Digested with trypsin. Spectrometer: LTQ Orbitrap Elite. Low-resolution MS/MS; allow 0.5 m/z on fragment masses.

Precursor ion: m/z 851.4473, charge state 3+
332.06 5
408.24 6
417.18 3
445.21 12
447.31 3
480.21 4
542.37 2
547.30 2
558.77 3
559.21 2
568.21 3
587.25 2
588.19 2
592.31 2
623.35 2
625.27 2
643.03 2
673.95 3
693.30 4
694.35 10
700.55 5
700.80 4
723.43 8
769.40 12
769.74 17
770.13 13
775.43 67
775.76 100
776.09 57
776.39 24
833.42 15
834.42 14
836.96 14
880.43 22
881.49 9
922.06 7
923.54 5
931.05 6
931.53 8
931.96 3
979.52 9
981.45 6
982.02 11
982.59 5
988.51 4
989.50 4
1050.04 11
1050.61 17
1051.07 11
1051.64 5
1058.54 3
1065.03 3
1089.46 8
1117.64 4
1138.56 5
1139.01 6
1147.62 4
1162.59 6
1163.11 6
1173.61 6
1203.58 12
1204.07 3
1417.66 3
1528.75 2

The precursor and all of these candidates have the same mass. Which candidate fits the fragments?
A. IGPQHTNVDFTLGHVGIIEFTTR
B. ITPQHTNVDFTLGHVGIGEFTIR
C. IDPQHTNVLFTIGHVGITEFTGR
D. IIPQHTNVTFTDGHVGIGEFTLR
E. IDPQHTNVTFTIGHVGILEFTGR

C, sequence IDPQHTNVLFTIGHVGITEFTGR. The counts of b and y ions that match are 3 for A, 2 for B, 13 for C, 4 for D and 6 for E.

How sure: firm
Marked peaks:
480.21,y(4)
587.25,y(11)^2+
592.31,y(5)-NH3
693.30,y(6)-NH3
694.35,y(13)^2+
769.74,y(21)-H2O^3+ or y(21)-NH3^3+
775.76,y(21)^3+
836.96,b(15)^2+
880.43,y(8)
881.49,y(8) isotope
931.05,y(17)^2+
979.52,y(9)
982.02,y(18)^2+
1050.04,y(19)^2+
1147.62,b(10)-H2O
1162.59,y(21)^2+
1173.61,y(11)